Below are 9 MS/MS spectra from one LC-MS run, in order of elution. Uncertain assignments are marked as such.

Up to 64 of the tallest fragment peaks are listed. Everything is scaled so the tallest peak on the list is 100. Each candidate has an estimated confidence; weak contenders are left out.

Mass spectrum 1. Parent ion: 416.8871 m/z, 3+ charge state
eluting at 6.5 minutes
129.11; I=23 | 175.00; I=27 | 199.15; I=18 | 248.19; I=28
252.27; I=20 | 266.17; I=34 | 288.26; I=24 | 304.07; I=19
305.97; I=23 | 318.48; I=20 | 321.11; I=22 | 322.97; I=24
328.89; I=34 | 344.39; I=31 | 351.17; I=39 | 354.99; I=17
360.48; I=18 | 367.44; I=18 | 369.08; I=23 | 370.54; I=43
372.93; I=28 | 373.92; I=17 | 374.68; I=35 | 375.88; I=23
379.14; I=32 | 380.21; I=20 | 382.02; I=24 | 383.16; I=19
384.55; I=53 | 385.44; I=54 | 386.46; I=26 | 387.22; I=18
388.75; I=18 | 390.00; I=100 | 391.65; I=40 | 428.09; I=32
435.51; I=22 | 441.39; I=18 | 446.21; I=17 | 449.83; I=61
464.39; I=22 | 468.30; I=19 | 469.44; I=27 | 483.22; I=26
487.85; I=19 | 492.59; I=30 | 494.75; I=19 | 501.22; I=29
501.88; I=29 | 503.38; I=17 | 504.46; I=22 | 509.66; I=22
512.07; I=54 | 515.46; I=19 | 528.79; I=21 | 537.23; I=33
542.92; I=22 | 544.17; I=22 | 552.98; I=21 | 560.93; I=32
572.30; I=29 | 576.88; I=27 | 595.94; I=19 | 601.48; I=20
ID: RGHPTVHSETK
Confidence in the match: likely, 80%
Assigned peaks: {"248.19": "y2", "464.39": "y4", "449.83": "y8++", "501.22": "b9++", "129.11": "a1 or y1-H2O", "351.17": "b3 or y6++"}

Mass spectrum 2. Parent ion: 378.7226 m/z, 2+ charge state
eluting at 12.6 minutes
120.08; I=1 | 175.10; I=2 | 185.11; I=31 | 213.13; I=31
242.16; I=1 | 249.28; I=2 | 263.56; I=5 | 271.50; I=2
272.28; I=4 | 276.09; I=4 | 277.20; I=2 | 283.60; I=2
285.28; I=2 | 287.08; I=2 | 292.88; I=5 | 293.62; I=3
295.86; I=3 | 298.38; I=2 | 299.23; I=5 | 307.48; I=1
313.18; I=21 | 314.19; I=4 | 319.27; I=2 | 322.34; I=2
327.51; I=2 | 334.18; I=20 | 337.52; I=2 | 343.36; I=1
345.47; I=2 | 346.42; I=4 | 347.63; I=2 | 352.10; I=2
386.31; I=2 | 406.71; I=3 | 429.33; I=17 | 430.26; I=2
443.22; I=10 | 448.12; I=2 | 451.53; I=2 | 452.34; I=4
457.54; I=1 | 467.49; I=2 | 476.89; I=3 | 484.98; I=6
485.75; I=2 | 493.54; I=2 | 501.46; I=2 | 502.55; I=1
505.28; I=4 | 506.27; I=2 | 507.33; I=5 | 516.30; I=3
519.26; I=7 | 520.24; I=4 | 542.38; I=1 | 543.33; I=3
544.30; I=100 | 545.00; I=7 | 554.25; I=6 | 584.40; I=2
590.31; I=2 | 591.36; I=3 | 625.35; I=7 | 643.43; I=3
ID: IVTGNPR
Confidence in the match: near certain, 99%
Share of listed intensity explained: 53%
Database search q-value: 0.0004
Assigned peaks: {"272.28": "y2", "443.22": "y4", "544.30": "y5", "643.43": "y6", "213.13": "b2", "625.35": "y6-H2O", "313.18": "y6-H2O++", "185.11": "a2"}

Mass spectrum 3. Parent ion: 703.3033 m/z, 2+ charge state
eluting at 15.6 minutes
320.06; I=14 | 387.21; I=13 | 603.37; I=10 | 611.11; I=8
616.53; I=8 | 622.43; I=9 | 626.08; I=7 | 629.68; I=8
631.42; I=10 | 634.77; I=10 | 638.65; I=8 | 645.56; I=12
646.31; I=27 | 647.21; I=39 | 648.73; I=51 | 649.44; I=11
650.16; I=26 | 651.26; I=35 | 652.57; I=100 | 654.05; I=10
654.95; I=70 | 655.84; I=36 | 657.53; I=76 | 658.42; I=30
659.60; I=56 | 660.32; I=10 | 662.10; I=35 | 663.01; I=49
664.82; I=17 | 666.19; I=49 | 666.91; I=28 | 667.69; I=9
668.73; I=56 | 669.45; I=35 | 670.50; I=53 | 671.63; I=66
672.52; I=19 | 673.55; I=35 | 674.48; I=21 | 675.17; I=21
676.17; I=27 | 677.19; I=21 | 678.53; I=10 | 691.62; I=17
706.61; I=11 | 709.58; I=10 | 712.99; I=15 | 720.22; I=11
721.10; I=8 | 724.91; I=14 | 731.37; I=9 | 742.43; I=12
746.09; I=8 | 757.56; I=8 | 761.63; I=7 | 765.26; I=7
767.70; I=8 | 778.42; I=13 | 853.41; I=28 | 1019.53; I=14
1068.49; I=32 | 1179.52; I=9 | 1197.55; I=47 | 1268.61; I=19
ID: HAESQYSSEPDR
Confidence in the match: very likely, 90%
Share of listed intensity explained: 14%
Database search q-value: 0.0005
Assigned peaks: {"387.21": "y3", "603.37": "y5", "853.41": "y7", "1068.49": "y9", "1197.55": "y10", "1268.61": "y11", "634.77": "y11++", "1019.53": "b9", "616.53": "b11++", "1179.52": "y10-H2O", "626.08": "y11-H2O++", "320.06": "b3-H2O"}

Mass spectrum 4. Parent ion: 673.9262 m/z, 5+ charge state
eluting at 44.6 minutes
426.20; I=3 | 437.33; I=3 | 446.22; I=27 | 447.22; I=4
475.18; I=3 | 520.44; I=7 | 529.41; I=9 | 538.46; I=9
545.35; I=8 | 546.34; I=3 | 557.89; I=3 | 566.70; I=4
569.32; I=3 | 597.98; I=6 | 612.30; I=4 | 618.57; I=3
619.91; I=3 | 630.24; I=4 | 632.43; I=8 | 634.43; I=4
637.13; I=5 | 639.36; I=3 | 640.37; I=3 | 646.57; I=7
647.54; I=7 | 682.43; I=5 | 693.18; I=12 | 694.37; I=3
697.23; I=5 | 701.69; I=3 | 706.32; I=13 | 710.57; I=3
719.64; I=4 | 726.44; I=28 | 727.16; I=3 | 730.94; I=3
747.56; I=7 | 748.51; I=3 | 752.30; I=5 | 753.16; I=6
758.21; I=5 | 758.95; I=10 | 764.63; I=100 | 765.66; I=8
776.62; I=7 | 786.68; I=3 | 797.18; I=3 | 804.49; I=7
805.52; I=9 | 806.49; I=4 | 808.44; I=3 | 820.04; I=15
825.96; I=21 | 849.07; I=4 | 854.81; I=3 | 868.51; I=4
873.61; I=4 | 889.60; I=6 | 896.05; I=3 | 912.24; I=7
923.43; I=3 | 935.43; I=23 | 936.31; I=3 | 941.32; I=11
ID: NRPVSQPTSFALHHAASC(cam)DVDPSSGDSVSLAR
Confidence in the match: very likely, 90%
Share of listed intensity explained: 47%
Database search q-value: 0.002
Source protein: Calmodulin-regulated spectrin-associated protein 1 (Camsap1, A2AHC3)
Residues: 465-496
Assigned peaks: {"446.22": "y4", "545.35": "y5", "632.43": "y6", "804.49": "y8", "538.46": "y11++", "682.43": "b6", "693.18": "b19+++", "726.44": "b20+++", "764.63": "b21+++", "825.96": "b23+++", "941.32": "b27+++", "447.22": "y4 isotope", "546.34": "y5 isotope"}

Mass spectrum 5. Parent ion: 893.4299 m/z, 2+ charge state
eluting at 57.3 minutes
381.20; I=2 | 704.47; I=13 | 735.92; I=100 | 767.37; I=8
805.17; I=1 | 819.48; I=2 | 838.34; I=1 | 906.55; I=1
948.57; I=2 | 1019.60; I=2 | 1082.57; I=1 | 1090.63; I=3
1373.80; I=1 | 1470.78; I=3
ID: WEPPADAAEDPVLGYR
Confidence in the match: very likely, 90%
Share of listed intensity explained: 96%
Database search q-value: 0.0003
Assigned peaks: {"704.47": "y6", "819.48": "y7", "948.57": "y8", "1019.60": "y9", "1090.63": "y10", "1470.78": "y14", "735.92": "y14++", "767.37": "b7", "838.34": "b8", "1082.57": "b10"}

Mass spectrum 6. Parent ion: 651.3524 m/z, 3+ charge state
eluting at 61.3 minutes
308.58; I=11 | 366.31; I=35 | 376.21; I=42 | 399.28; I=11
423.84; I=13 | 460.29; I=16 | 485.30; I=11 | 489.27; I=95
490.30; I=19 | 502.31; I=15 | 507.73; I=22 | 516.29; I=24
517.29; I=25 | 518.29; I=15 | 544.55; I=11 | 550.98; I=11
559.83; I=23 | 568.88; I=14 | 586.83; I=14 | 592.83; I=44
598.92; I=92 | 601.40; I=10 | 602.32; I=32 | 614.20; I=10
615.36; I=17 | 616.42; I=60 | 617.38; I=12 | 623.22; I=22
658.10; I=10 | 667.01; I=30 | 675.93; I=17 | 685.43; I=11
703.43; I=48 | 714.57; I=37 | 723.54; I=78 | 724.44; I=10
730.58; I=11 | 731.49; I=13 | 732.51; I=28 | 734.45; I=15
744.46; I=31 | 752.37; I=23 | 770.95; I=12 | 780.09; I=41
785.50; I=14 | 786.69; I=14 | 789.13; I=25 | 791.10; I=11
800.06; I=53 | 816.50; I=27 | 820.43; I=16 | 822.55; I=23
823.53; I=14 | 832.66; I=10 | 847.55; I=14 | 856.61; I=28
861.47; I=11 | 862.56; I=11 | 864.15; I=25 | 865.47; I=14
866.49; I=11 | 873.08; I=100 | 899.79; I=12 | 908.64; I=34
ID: GTPQTPKDDPVLTLLSNR
Confidence in the match: very likely, 90%
Share of listed intensity explained: 41%
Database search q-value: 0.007
Assigned peaks: {"376.21": "y3", "489.27": "y4", "602.32": "y5", "703.43": "y6", "816.50": "y7", "734.45": "y13++", "598.92": "y16+++", "485.30": "b5", "568.88": "b11++", "675.93": "b13++", "732.51": "b14++", "789.13": "b15++", "832.66": "b16++", "685.43": "y6-H2O", "616.42": "b12-H2O++", "723.54": "b14-H2O++", "780.09": "b15-H2O++", "490.30": "y4 isotope"}

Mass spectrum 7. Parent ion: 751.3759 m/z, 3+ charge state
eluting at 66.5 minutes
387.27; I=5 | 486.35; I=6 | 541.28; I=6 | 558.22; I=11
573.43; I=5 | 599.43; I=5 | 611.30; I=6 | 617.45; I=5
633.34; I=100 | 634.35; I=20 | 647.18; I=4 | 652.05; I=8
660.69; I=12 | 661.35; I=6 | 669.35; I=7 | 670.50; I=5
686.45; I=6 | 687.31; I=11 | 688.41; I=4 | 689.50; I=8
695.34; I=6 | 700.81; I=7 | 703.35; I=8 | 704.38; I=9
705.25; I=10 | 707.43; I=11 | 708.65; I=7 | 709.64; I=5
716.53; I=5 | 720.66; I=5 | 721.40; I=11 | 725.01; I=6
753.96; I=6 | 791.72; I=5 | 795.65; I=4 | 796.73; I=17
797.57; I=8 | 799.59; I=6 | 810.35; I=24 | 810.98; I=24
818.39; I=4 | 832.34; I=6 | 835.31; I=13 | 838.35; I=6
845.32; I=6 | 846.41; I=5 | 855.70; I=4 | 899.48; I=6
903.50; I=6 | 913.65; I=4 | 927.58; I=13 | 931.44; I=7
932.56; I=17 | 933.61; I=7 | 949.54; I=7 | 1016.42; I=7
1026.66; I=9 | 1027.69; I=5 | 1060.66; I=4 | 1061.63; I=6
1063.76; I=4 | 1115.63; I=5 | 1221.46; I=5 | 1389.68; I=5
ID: QNMAIYNPTMGVSVLPPYEK
Confidence in the match: very likely, 90%
Share of listed intensity explained: 45%
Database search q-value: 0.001
Assigned peaks: {"633.34": "y5", "932.56": "y8", "558.22": "b5", "721.40": "b6", "835.31": "b7", "1221.46": "b11", "611.30": "b11++", "753.96": "b14++", "810.35": "b15++", "541.28": "b5-NH3", "703.35": "b6-H2O", "818.39": "b7-NH3", "1389.68": "b13-H2O", "660.69": "b12++ or y12++", "704.38": "b13++ or b6-NH3", "634.35": "y5 isotope", "933.61": "y8 isotope"}

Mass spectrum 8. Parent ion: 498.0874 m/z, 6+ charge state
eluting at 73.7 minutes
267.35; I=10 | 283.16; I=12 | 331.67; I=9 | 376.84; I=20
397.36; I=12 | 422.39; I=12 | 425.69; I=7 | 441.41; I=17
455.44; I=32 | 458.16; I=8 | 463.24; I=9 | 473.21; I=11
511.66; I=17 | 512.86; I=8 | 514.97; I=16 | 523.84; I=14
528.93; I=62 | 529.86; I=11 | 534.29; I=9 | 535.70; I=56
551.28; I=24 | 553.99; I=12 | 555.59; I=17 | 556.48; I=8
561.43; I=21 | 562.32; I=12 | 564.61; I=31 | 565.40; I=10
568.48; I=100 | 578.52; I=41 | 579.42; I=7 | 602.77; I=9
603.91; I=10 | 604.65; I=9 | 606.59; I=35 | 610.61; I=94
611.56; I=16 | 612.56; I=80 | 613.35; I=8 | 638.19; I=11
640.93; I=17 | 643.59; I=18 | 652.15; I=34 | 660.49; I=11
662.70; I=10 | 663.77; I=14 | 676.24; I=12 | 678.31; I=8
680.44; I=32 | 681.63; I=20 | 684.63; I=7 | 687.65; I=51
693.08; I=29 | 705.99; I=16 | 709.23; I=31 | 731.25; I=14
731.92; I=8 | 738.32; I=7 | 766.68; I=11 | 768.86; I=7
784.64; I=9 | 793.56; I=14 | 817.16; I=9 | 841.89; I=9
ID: FYNHPLHFVFNDTKLDAMLEEFKK
Confidence in the match: near certain, 99%
Share of listed intensity explained: 44%
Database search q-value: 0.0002
Assigned peaks: {"422.39": "y3", "551.28": "y4", "680.44": "y5", "793.56": "y6", "612.56": "y10++", "784.64": "y13++", "610.61": "y15+++", "738.32": "y18+++", "455.44": "b7++", "528.93": "b8++", "578.52": "b9++", "652.15": "b10++", "709.23": "b11++", "766.68": "b12++", "817.16": "b13++", "687.65": "b17+++", "768.86": "b19+++", "283.16": "a2", "534.29": "y4-NH3 or a4"}

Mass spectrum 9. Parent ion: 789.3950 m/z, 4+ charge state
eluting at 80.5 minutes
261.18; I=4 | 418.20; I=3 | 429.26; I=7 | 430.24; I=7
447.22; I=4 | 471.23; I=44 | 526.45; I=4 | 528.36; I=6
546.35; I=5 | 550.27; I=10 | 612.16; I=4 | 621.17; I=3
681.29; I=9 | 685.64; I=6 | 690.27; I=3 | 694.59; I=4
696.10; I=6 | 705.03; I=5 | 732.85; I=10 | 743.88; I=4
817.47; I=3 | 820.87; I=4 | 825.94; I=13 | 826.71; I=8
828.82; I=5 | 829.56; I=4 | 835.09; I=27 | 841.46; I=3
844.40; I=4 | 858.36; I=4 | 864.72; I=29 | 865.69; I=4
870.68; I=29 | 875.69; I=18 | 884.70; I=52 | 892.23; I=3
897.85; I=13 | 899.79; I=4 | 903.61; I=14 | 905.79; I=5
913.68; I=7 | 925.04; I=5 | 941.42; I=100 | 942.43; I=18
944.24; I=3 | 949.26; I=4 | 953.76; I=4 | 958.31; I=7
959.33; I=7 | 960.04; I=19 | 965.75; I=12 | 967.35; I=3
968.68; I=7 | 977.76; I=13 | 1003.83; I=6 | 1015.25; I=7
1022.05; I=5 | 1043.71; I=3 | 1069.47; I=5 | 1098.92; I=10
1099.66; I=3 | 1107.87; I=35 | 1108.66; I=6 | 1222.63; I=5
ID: FISVVPSNFIGHLSGLVFNGQPYMDQC(cam)K
Confidence in the match: very likely, 90%
Share of listed intensity explained: 64%
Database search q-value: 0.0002
Assigned peaks: {"550.27": "y4", "681.29": "y5", "941.42": "y7", "471.23": "y7++", "1069.47": "y8", "828.82": "y14++", "870.68": "y23+++", "903.61": "y24+++", "965.75": "y26+++", "261.18": "b2", "447.22": "b4", "546.35": "b5", "835.09": "b16++", "884.70": "b17++", "1015.25": "b19++", "1043.71": "b20++", "1107.87": "b21++", "418.20": "y3-NH3", "429.26": "b4-H2O", "528.36": "b5-H2O", "825.94": "b16-H2O++", "875.69": "b17-H2O++", "897.85": "y24-H2O+++ or y24-NH3+++", "942.43": "y7 isotope"}

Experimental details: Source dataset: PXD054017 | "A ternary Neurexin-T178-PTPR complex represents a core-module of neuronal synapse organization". The study covers Mus musculus and Rattus norvegicus. The sample: material: brain membrane fraction; treatment: affinity purification with anti-NRX1-3; method: Orbitrap Elite, CID top10. The digest was prepared with trypsin. Dissociation method: CID. Fragment masses are of low resolution, good to about 0.5 m/z.